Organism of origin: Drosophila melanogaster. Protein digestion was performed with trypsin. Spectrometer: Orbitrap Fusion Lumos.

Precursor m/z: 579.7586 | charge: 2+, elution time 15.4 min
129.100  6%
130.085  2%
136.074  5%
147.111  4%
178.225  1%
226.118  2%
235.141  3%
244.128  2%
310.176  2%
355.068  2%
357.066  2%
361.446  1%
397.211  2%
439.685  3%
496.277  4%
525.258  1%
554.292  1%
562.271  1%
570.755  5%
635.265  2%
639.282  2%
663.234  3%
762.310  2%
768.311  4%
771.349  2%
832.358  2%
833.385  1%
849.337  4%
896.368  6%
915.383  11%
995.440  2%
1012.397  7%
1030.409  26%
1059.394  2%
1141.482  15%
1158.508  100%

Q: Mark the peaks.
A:
ion	m/z
y1 +K	147.111
y2 +Y	310.176
y3 +S	397.211
y4 +V	496.277
y6 +C[+57.0215]D	771.349
y8 +GS	915.383
y9 +D	1030.409
b2 +KD	244.128
b6	663.234
b7 +V	762.310
b8 +S	849.337
b9 +Y	1012.397
y1-H2O	129.100
y1-NH3	130.085
b2-H2O	226.118
precursor-H2O++	570.755
precursor	1158.508
immonium Y	136.074

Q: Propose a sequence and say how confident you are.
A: KDGSC[+57.0215]DVSYK
Posterior probability: 0.99

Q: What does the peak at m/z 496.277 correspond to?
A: The ion observed at m/z 496.277 is y4. It represents the last 4 residues (VSYK), charge 1+.

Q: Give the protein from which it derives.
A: Filamin-A (cher, Q9VEN1), residues 1855 to 1864; number of other genes with the same peptide: 2.

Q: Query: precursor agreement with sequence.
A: The error is +0.3 ppm, given a calculated m/z of 579.7584.